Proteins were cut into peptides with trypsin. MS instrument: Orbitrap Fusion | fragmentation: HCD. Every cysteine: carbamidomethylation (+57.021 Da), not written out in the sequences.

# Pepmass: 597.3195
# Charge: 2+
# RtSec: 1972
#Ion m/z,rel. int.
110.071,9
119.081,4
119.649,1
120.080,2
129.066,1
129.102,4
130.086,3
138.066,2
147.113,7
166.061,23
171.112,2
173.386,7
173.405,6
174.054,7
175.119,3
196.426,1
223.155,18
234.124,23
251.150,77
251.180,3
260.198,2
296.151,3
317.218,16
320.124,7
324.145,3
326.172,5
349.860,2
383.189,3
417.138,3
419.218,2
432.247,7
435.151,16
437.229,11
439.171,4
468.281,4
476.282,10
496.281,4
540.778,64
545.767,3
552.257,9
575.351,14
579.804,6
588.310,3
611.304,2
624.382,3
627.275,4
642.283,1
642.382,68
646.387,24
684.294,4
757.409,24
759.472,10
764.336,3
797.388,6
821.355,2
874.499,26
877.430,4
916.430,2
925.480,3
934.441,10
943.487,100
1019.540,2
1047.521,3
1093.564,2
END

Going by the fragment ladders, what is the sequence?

The precursor at m/z 597.3195 with charge 2+ has a neutral mass of 1192.624 Da.

From the C-terminus, the y series, with water plus one proton (19.018) as its origin:
y1 147.113: +128.095 = K
y2 260.198: +113.085 = L/I
y3 317.218: +57.020 = G
y4 432.247: +115.029 = D
y6 642.382: +210.135 = a gap that could be L/I + P
y7 757.409: +115.027 = D
y8 943.487: +186.078 = W
The gap from the last y ion to the whole peptide (MH+) is 250.14, which corresponds to a gap that could be H + L/I

Take a proton (1.007) as the start and read the b series from the N-terminus:
b2 251.150: +250.143 = a gap that could be H + L/I
b3 437.229: +186.079 = W
b4 552.257: +115.028 = D
b(n) 934.441: +382.184 = an unresolved gap
b(n) 1047.521: +113.080 = L/I
From the last b ion to the whole peptide (MH+ - H2O): 128.10 = K

Combined: {250.143}WD{210.135}DGLK. These steps give only the mass of each gap. Each L may be isoleucine.

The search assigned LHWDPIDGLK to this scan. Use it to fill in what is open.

Gap 250.143 -> LH (250.143)
Gap 210.135 -> PI (210.137)
Its calculated mass is 1192.624 Da, and the precursor gives 1192.624.

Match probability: 99%
Matched peaks: 147.113 [y1+], 260.198 [y2+], 317.218 [y3+], 432.247 [y4+], 642.382 [y6+], 757.409 [y7+], 943.487 [y8+], 540.778 [y9++], 251.150 [b2+], 437.229 [b3+], 552.257 [b4+], 934.441 [b8+], 1047.521 [b9+], 129.102 [y1-H2O+], 130.086 [y1-NH3+], 925.480 [y8-H2O+], 419.218 [b3-H2O+], 916.430 [b8-H2O+], 223.155 [a2+], 588.310 [precursor-H2O++], 171.112 [GL internal], 296.151 [HW-CO internal], 324.145 [HW internal], 326.172 [DPI internal], 439.171 [HWD internal], 110.071 [imm H]